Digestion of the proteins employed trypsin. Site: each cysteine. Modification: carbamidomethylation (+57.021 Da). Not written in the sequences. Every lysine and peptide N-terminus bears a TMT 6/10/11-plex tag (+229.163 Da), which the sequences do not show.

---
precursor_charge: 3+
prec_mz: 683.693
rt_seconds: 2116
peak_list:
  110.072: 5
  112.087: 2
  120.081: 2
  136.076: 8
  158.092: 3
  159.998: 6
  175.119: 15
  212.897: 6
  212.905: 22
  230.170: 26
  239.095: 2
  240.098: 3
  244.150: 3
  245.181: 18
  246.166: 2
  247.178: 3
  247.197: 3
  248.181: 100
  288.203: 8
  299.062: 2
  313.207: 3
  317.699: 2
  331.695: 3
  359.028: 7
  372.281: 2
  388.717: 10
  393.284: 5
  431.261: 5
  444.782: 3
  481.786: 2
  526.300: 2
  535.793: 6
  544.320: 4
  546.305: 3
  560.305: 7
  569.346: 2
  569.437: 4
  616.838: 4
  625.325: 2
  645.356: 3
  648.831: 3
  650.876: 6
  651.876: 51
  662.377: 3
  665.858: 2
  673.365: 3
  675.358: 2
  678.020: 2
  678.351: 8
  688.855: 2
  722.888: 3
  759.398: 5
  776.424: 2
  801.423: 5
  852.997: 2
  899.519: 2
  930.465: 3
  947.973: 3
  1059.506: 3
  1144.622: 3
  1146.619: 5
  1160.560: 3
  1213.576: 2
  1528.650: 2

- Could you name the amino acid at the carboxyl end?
  R, arginine.

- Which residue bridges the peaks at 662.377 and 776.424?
  Gap: 114.047 | Match: asparagine (N) | Residue mass: 114.043

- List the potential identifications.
  #1 RFENLTEEQEQQIR (prob. 99%)

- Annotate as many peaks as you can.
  {"intact tag": 230.170, "y1": 175.119, "b4++": 388.717, "y2": 288.203, "b7++": 560.305, "y6": 801.423, "b4-NH3": 759.398, "y4": 544.320, "y1-NH3": 158.092, "y7": 930.465, "y8": 1059.506, "b3++": 331.695, "b3-NH3": 645.356, "y9": 1160.560, "y5": 673.365, "b3": 662.377, "b9++": 688.855, "b4": 776.424, "precursor-NH3+++": 678.020, "Imm-R-NH3": 112.087, "Imm-F": 120.081}

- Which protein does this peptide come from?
  DUF4351 domain-containing protein (Synpcc7942_0807, Q31Q30), residues 236 to 249.